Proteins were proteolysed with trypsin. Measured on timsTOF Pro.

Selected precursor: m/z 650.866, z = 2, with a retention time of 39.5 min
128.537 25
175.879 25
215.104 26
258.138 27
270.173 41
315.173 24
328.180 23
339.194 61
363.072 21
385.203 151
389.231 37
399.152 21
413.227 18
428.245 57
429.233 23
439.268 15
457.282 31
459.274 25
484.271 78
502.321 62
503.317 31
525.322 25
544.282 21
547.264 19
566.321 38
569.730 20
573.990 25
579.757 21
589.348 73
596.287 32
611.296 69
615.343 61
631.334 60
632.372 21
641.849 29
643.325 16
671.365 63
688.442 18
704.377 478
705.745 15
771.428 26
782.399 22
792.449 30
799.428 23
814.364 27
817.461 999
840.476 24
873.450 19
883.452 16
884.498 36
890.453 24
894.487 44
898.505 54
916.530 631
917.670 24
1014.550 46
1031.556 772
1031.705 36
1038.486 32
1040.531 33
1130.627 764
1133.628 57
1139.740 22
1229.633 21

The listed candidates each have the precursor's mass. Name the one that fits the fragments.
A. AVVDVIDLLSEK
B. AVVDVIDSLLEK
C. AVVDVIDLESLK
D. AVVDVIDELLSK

B
Count of matched b and y ions: 9 for A, 11 for B, 9 for C and 9 for D.

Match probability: 0.99
Fragment matches:
mz,ion
389.231,y3
502.321,y4
589.348,y5
704.377,y6
817.461,y7
916.530,y8
1031.556,y9
1130.627,y10
615.343,y11^2
385.203,b4
484.271,b5
799.428,b8
258.138,y2-18
898.505,y8-18
1014.550,y9-17
894.487,b9-18
429.233,internal IDSL